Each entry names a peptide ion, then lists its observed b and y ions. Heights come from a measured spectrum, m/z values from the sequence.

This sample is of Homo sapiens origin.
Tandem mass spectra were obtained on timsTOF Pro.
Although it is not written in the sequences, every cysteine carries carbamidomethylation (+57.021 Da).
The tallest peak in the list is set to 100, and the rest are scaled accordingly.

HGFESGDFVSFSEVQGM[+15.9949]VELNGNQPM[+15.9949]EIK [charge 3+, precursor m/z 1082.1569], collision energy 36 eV
558.231 100 b5
580.292 61 y10 2+
615.252 58 b6
633.328 72 y5
649.278 42 b12 2+
694.348 53 y12 2+
730.279 58 b7
761.386 32 y6
855.873 82 b16 2+
875.429 7 y7
929.391 86 b17 2+
932.451 38 y8
976.416 14 b9
978.925 38 b18 2+
1017.977 58 y18 2+
1046.494 59 y9
1063.448 28 b10
1099.989 55 b20 2+
1157.010 47 b21 2+
1210.516 50 b11
1242.542 52 b23 2+
1288.620 46 y11
1306.572 52 b24 2+
1428.616 50 b26 2+

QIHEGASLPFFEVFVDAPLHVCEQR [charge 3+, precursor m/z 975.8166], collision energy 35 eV
467.243 100 b9 2+
555.280 53 y9 2+
592.251 62 y4
612.793 76 y10 2+
678.833 44 b12 2+
728.367 75 b13 2+
735.862 70 y12 2+
785.396 81 y13 2+
828.378 94 y6
836.426 69 b8
851.435 81 b15 2+
1038.515 59 y8
1102.054 68 y18 2+
1145.570 58 y19 2+

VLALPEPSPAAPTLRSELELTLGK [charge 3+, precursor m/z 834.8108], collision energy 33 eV
213.160 25 b2
284.197 100 b3
397.281 48 b4
418.266 19 y4
531.350 23 y5
623.376 33 b6
660.393 17 y6
728.922 51 y13 2+
764.441 11 y14 2+
892.002 7 y17 2+
940.528 36 y18 2+
1005.049 24 y19 2+
1053.576 75 y20 2+
1093.607 23 b21 2+
1145.636 58 y22 2+

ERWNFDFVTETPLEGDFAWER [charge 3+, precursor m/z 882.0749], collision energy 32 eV
304.162 57 y2
472.230 52 b3
490.241 49 y3
498.222 56 b7 2+
547.756 53 b8 2+
561.278 28 y4
586.273 30 b4
598.280 83 b9 2+
610.291 69 y10 2+
660.815 49 y11 2+
662.801 100 b10 2+
708.346 57 y5
713.325 49 b11 2+
775.860 63 y13 2+
818.394 36 b13 2+
823.373 15 y6
848.369 29 b6
880.395 42 y7
882.915 73 b14 2+
995.437 43 b7
1009.437 20 y8
1042.473 32 b17 2+
1077.992 32 b18 2+
1094.505 47 b8
1122.521 23 y9
1195.553 38 b9
1219.574 31 y10
1235.553 32 b20 2+
1320.622 17 y11
1324.596 38 b10
1425.643 11 b11

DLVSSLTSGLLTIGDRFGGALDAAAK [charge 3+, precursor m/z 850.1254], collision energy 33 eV
229.118 88 b2
328.187 91 b3
415.219 83 b4
615.335 44 b6
624.820 55 y13 2+
681.362 78 y14 2+
716.383 28 b7
716.394 60 y8
731.886 100 y15 2+
788.428 39 y16 2+
803.415 20 b8
844.970 68 y17 2+
873.481 85 y18 2+
916.991 72 b18 2+
916.997 23 y19 2+
967.521 66 y20 2+
1024.063 61 y21 2+
1067.579 82 y22 2+
1076.585 33 y11
1086.604 59 b11
1111.095 61 y23 2+
1248.633 30 y13

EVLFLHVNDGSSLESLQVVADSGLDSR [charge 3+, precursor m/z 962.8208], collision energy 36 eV
342.202 77 b3
377.178 100 y3
490.262 71 y4
547.283 53 y5
602.355 28 b5
634.315 47 y6
649.822 53 b12 2+
673.849 44 y13 2+
738.370 17 y14 2+
749.342 54 y7
770.886 67 b14 2+
814.402 87 b15 2+
820.380 80 y8
870.944 68 b16 2+
919.448 76 y9
934.973 40 b17 2+
952.525 31 b8
984.507 5 b18 2+
1018.516 32 y10
1127.073 21 b21 2+
1146.575 30 y11
1540.764 41 b14

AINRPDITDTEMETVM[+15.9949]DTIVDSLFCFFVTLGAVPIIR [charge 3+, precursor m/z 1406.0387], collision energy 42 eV
498.340 59 y4
597.408 89 y5
668.445 42 y6
725.467 54 y7
1486.684 100 b13

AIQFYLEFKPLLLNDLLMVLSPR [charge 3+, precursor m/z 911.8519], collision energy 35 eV
272.172 63 y2
313.187 67 b3
359.204 85 y3
460.255 43 b4
472.288 25 y4
570.808 48 b9 2+
571.356 47 y5
579.321 26 y10 2+
619.334 29 b10 2+
623.319 43 b5
675.876 56 b11 2+
702.397 53 y6
732.419 44 b12 2+
736.403 67 b6
788.961 35 b13 2+
815.481 40 y7
861.521 47 y15 2+
865.445 43 b7
903.495 100 b15 2+
928.565 30 y8
935.055 35 y16 2+
960.037 47 b16 2+
999.576 29 y17 2+
1012.514 43 b8
1016.580 43 b17 2+
1056.119 45 y18 2+
1082.100 46 b18 2+
1137.650 50 y19 2+
1140.609 5 b9
1157.635 5 y10
1211.184 41 y20 2+

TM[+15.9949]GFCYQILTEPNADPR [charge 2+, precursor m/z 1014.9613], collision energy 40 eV
249.090 55 b2
272.172 75 y2
306.112 61 b3
387.199 100 y3
453.180 97 b4
458.236 23 y4
669.331 59 y6
776.274 53 b6
798.374 27 y7
899.422 39 y8
904.333 30 b7
1012.506 40 y9
1017.417 26 b8
1125.590 46 y10
1130.501 41 b9
1231.549 47 b10
1253.648 10 y11
1416.712 30 y12

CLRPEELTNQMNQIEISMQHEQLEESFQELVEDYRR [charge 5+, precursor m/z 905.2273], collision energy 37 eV
331.220 43 y2
430.223 83 b3
449.726 83 b7 2+
475.756 100 y7 2+
500.250 55 b8 2+
557.271 59 b9 2+
621.301 75 b10 2+
656.318 38 b5
686.821 83 b11 2+
721.357 65 y11 2+
743.842 72 b12 2+
785.361 16 b6
807.872 57 b13 2+
837.421 18 y6
850.400 29 y13 2+
864.414 40 b14 2+
898.445 59 b7
906.942 55 y14 2+
950.505 39 y7
985.477 68 b16 2+
999.493 41 b8
1035.492 62 y16 2+
1094.513 8 b18 2+
1104.022 83 y17 2+
1113.536 40 b9
1241.594 39 b10
1277.087 97 y20 2+
1355.623 22 b22 2+
1372.635 78 b11

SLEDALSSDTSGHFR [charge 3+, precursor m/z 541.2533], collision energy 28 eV
258.638 59 y4 2+
302.154 64 y5 2+
330.166 41 b3
410.191 25 y7 2+
445.193 37 b4
453.707 37 y8 2+
459.246 43 y3
497.223 43 y9 2+
516.230 35 b5
516.268 30 y4
553.765 62 y10 2+
589.283 48 y11 2+
603.300 50 y5
629.314 24 b6
646.797 100 y12 2+
704.347 59 y6
711.318 37 y13 2+
716.346 31 b7
819.374 33 y7
906.406 30 y8
993.438 50 y9
1106.522 29 y10
1177.560 20 y11